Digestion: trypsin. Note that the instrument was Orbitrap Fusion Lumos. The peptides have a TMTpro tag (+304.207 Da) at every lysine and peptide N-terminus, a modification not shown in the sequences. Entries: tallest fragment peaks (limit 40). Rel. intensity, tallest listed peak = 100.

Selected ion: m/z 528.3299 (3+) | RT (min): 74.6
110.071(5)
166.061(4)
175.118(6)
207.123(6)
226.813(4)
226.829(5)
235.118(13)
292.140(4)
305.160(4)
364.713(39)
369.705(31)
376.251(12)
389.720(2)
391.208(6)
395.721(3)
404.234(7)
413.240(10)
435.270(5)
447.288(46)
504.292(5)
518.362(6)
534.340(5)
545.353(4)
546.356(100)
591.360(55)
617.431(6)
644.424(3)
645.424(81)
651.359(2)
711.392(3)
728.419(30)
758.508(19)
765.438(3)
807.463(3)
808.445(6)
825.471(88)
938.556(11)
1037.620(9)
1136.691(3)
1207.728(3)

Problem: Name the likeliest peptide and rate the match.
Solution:
1. AAVVLPHGVLFR [99%]

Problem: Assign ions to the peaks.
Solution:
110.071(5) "H immonium"
166.061(4) "?"
175.118(6) "y1"
207.123(6) "int(PH-CO)"
226.813(4) "?"
226.829(5) "?"
235.118(13) "int(PH)"
292.140(4) "int(PHG)"
305.160(4) "y2-NH3"
364.713(39) "y6^2"
369.705(31) "?"
376.251(12) "b1"
389.720(2) "?"
391.208(6) "int(PHGV)"
395.721(3) "?"
404.234(7) "?"
413.240(10) "y7^2"
435.270(5) "y3"
447.288(46) "b2"
504.292(5) "int(PHGVL)"
518.362(6) "a3"
534.340(5) "y4"
545.353(4) "?"
546.356(100) "b3"
591.360(55) "y5"
617.431(6) "a4"
644.424(3) "?"
645.424(81) "b4"
651.359(2) "int(PHGVLF)"
711.392(3) "y6-NH3"
728.419(30) "y6"
758.508(19) "b5"
765.438(3) "?"
807.463(3) "?"
808.445(6) "y7-NH3"
825.471(88) "y7"
938.556(11) "y8"
1037.620(9) "y9"
1136.691(3) "y10"
1207.728(3) "y11"

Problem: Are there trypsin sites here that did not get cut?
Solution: No, none.

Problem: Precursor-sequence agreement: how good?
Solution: The calculated value is m/z 528.3299, and the resulting error is -0.1 ppm.